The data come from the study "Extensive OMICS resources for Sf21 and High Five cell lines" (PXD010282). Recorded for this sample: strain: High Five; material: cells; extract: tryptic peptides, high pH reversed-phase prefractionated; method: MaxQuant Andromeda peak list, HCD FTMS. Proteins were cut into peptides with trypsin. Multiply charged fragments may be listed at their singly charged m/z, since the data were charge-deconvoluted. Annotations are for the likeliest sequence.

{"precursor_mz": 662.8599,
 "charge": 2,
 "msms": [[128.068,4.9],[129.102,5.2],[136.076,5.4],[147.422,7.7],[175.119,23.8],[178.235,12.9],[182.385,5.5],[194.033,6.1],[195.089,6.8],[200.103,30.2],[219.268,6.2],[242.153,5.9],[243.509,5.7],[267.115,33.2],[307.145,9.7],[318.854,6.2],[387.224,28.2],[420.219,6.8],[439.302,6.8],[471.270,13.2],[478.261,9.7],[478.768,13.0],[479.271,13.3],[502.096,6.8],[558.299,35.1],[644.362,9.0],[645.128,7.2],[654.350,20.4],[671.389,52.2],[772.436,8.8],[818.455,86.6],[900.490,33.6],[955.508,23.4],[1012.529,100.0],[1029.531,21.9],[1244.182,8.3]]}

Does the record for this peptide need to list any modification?
Nope.

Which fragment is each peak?
175.119 = y1; 195.089 = GH internal; 200.103 = b3; 471.270 = y4; 478.261 = y8++; 558.299 = y5; 654.350 = parent-NH3++; 671.389 = y6; 818.455 = y7; 955.508 = y8; 1012.529 = y9

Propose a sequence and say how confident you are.
GAALGHFLSPAQR
Confidence: high, 99%
Close rivals: -

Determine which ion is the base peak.
What appears at m/z 1012.529 is y9, namely the last 9 residues (GHFLSPAQR), charge 1+.

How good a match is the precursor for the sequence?
Against the calculated m/z of 662.8597, the error is +0.4 ppm.

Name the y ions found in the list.
y1, y4, y5, y6, y7, y8 and y9.